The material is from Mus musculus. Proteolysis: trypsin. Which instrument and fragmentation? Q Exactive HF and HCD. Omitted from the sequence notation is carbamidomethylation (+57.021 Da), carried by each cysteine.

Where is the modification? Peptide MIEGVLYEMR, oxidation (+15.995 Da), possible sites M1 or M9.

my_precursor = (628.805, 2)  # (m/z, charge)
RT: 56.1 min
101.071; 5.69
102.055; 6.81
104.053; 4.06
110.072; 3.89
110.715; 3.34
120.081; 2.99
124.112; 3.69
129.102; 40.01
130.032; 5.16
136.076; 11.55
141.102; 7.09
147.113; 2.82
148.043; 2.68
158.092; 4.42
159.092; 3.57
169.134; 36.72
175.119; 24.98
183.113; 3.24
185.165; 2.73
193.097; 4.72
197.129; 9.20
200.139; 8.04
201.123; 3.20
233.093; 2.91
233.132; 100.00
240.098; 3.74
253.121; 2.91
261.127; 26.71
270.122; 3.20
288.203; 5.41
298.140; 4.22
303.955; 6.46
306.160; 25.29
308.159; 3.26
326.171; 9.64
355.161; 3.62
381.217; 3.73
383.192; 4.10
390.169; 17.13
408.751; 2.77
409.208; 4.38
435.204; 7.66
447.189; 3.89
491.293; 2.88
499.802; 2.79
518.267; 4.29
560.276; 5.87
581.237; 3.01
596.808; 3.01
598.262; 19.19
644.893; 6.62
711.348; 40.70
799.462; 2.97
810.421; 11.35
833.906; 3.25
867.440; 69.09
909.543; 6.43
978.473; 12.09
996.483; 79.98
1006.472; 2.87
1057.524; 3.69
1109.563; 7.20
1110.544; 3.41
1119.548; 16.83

The ion evidence from y5 at 711.348, y7 at 867.440 and y8 at 996.483 matches a modified M1 and not a modification on M9. With the modification at M1, the peptide reads M(+15.99)IEGVLYEMR.

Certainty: very high, 99%
Explained peaks: a2 = 233.13 | y8 = 996.48 | y7 = 867.44 | y5 = 711.35 | b2 = 261.13 | y2 = 306.16 | y1 = 175.12 | y4 = 598.26 | b3 = 390.17 | y8-H2O = 978.47 | immonium Y = 136.08 | y6 = 810.42 | b3-CH4SO = 326.17 | b2-CH4SO = 197.13 | y3 = 435.20 | y9 = 1109.56 | immonium E = 102.06 | y1-NH3 = 158.09 | b4-CH4SO = 383.19 | immonium M = 104.05 | b4 = 447.19 | y4-NH3 = 581.24 | precursor-CH4SO 2+ = 596.81